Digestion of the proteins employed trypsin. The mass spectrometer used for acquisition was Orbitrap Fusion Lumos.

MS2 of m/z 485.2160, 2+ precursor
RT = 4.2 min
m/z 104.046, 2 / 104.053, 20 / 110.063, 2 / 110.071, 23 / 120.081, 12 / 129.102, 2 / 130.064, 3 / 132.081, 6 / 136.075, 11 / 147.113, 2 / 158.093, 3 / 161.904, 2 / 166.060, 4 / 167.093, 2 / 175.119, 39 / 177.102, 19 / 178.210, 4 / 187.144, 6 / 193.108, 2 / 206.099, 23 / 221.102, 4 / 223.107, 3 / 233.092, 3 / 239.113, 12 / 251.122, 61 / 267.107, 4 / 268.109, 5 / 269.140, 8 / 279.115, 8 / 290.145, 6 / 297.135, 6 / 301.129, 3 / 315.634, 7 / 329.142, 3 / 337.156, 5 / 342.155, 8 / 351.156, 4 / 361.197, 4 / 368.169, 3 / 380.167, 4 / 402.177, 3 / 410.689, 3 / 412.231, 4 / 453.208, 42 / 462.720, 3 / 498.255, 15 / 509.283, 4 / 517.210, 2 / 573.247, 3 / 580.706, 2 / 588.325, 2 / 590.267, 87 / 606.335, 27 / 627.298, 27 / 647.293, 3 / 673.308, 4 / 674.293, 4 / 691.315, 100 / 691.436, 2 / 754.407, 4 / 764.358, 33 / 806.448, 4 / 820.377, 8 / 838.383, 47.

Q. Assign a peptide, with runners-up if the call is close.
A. MFTHYDR
Est. probability: 0.99

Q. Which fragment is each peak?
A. {"691.315": "y5", "590.267": "y4", "251.122": "a2", "838.383": "y6", "453.208": "y3", "175.119": "y1", "110.071": "Imm-H", "104.053": "Imm-M", "239.113": "internal TH", "120.081": "Imm-F", "136.075": "Imm-Y", "279.115": "b2", "820.377": "y6-18", "290.145": "y2", "337.156": "y5-18(2+)", "673.308": "y5-18", "674.293": "y5-17", "221.102": "internal TH-18", "380.167": "b3", "158.093": "y1-17", "573.247": "y4-17", "402.177": "internal THY", "410.689": "y6-18(2+)", "301.129": "internal HY"}

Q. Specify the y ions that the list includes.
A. y1, y2, y3, y4, y5 and y6.

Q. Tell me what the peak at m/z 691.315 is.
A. m/z 691.315 is identified as y5, representing the last 5 residues (THYDR), charge 1+.

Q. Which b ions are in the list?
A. b2 and b3.